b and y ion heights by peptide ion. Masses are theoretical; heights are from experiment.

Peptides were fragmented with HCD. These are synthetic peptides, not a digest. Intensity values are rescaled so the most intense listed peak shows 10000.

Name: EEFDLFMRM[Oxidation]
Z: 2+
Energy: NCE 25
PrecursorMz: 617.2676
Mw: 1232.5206
mass_to_charge: [166.053,259.092,357.177,406.161,414.691,453.195,488.225,521.188,600.263,634.272,713.347,828.374,975.443]
rel_int: [900,3301,300,300,300,3501,3501,600,10000,300,4199,5298,5000]
label: ["y1","b2","y5^2","b3","y6^2","y3","y7^2","b4","y4","b5","y5","y6","y7"]

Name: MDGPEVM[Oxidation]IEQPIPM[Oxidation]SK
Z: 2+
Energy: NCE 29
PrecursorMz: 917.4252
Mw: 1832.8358
mass_to_charge: [234.145,478.233,629.260,688.370,765.881,776.295,794.391,816.428,889.379,945.471,1058.555,1146.481,1205.590,1304.659,1356.617]
rel_int: [400,10000,700,2600,400,500,300,300,400,1000,1100,400,1700,300,300]
label: ["y2","y4","b6","y6","y13^2","b7","y14^2","y7","b8","y8","y9","b10","y10","y11","b12"]

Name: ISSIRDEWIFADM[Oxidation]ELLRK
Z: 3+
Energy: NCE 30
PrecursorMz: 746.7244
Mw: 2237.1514
mass_to_charge: [147.113,201.123,303.214,403.234,416.298,460.747,494.248,496.266,529.382,550.790,569.800,624.325,626.342,658.425,672.367,717.357,801.410,805.460,920.487,987.489,991.524,1019.525,1063.041,1100.573,1138.593,1247.642,1433.706]
rel_int: [1200,1700,1700,2200,1700,900,2600,1500,1899,1400,3301,800,400,2100,400,300,3101,2100,3701,10000,4399,400,900,7598,4700,1500,800]
label: ["y1","b2","y2","y6^2","y3","y7^2","b8^2","y8^2","y4","b9^2","y9^2","b10^2","y10^2","y5","b6","b12^2","b7","y6","y7","b8","y8","y16^2","y17^2","b9","y9","b10","b12"]

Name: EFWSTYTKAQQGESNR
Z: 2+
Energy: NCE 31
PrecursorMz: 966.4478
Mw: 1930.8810
mass_to_charge: [175.119,277.118,376.194,463.198,509.257,550.230,559.781,562.258,641.313,690.317,691.837,735.353,818.375,828.392,889.412,901.926,1017.507,1114.520,1118.555,1281.618,1469.698]
rel_int: [600,1400,1600,1700,400,700,500,2100,1100,2400,1500,3000,4099,6299,10000,400,4800,600,7300,4800,3501]
label: ["y1","b2","y3","b3","y9^2","b4","y10^2","y5","y11^2","y6","y12^2","y13^2","y7","y14^2","y8","y15^2","y9","b9","y10","y11","y13"]

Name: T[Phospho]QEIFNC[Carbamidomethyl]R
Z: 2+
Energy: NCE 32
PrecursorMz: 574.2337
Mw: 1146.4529
mass_to_charge: [175.119,298.634,310.080,335.150,355.176,439.122,449.193,483.727,596.261,709.345,838.388,966.446]
rel_int: [400,100,200,600,200,100,1899,100,6699,10000,5298,1700]
label: ["y1","y4^2","b2","y2","y5^2","b3","y3","y7^2","y4","y5","y6","y7"]

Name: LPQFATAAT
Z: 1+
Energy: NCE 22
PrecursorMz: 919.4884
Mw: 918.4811
mass_to_charge: [211.144,339.203,363.187,486.271,557.308,581.293,658.356,709.352,729.393,800.430,806.404]
rel_int: [200,800,100,2100,5200,600,3701,800,7598,10000,1000]
label: ["b2","b3","y4","b4","b5","y6","b6","y7","b7","b8","y8"]

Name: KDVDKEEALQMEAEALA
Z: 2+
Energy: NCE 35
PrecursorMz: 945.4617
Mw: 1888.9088
mass_to_charge: [203.139,244.129,274.176,343.198,458.225,514.767,578.796,586.320,644.316,708.837,715.362,734.339,744.356,808.877,844.405,915.442,1028.526,1046.519,1156.584,1175.561,1287.625,1416.667]
rel_int: [7119,4395,757,4849,10000,2122,7271,4243,4697,6060,3333,454,5303,3484,7422,8335,9092,1061,6211,909,1818,909]
label: ["y2","b2","y3","b3","b4","b9^2","b10^2","b5","b11^2","b12^2","b6","y7","b13^2","b14^2","b7","b8","b9","y10","b10","y11","b11","b12"]

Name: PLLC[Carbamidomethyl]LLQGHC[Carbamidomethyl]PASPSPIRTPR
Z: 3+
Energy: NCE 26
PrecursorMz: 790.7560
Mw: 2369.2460
mass_to_charge: [175.119,211.144,324.228,484.259,589.836,597.343,669.851,710.427,738.380,766.891,772.889,830.920,887.462,944.005,1024.020,1080.562,1137.104]
rel_int: [833,5835,2739,1190,1190,1428,2739,1071,2620,9883,1071,6548,7739,4404,10000,8452,2976]
label: ["y1","b2","b3","b4","y11^2","b5","y12^2","b6","y13^2","y14^2","b14^2","y15^2","y16^2","y17^2","y18^2","y19^2","y20^2"]

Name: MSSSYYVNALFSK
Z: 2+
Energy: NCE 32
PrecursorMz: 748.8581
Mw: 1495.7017
mass_to_charge: [147.113,219.080,234.145,306.112,381.213,393.144,494.297,556.207,565.334,679.377,719.271,778.446,941.509,1003.419,1104.572,1191.604,1278.636,1365.668]
rel_int: [1700,3899,3601,600,5200,500,3000,200,2200,6499,100,7100,10000,300,3701,2600,2900,2000]
label: ["y1","b2","y2","b3","y3","b4","y4","b5","y5","y6","b6","y7","y8","b9","y9","y10","y11","y12"]

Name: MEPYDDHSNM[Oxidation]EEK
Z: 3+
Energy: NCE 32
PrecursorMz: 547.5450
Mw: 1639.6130
mass_to_charge: [147.113,261.090,276.155,358.143,377.158,405.198,445.687,503.201,560.714,642.246,666.276,690.772,753.308,890.367,1005.394,1120.421,1283.484]
rel_int: [2000,3101,800,300,400,300,500,600,1300,2400,400,10000,1000,900,400,1100,400]
label: ["y1","b2","y2","b3","y6^2","y3","y7^2","y8^2","y9^2","y10^2","y5","y11^2","y6","y7","y8","y9","y10"]

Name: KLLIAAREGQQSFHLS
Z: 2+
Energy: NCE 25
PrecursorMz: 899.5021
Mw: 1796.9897
mass_to_charge: [110.071,355.270,356.193,468.354,503.261,539.392,590.293,648.375,718.352,721.909,766.530,778.913,790.439,835.455,846.981,895.572,903.432,952.594,1032.474,1080.652,1188.576,1208.711,1295.743,1330.650,1442.811]
rel_int: [600,200,2100,300,400,200,400,200,100,700,200,700,9702,600,10000,400,300,200,200,300,100,500,300,300,900]
label: ["immonium H","b3","y3","b4","y4","b5","y5","b12^2","y6","b13^2","b7","y14^2","b14^2","y15^2","b15^2","b8","y8","b9","y9","b10","y10","b11","b12","y12","b13"]

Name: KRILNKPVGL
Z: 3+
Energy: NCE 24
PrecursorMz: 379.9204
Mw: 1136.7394
mass_to_charge: [132.102,189.123,199.647,256.189,285.203,288.192,313.211,314.195,370.737,377.258,385.245,398.287,425.785,427.279,475.319,503.830,505.329,513.340,625.414,627.382,740.466,753.509,853.551]
rel_int: [8501,10000,200,1000,400,300,200,200,300,2100,3301,400,1200,300,8501,6802,3799,3601,1100,3401,200,1000,200]
label: ["y1","y2","b3^2","b4^2","b2","y3","b5^2","y6^2","y7^2","b6^2","y4","b3","b7^2","y8^2","b8^2","b9^2","y9^2","y5","b5","y6","y7","b6","y8"]

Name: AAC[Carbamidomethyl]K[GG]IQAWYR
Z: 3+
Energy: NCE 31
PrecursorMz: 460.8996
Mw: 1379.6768
mass_to_charge: [143.081,175.119,273.129,303.112,338.182,524.262,545.250,595.299,619.809,658.334,723.357,836.441,1078.579]
rel_int: [2300,3201,800,1500,2800,5098,1300,10000,700,800,7202,3000,600]
label: ["b2","y1","b4^2","b3","y2","y3","b4","y4","y8^2","b5","y5","y6","y7"]

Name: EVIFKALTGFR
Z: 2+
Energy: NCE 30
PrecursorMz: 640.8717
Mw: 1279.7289
mass_to_charge: [175.119,229.118,322.187,342.202,379.209,396.740,470.274,480.257,489.271,526.816,576.350,593.341,664.378,688.403,792.473,801.487,902.535,939.541,1052.625]
rel_int: [700,7202,200,3799,900,1801,3601,2200,600,5898,1400,3401,10000,1000,6001,300,200,7500,2700]
label: ["y1","b2","y2","b3","y3","y7^2","y8^2","y4","b4","y9^2","y10^2","y5","y6","b6","y7","b7","b8","y8","y9"]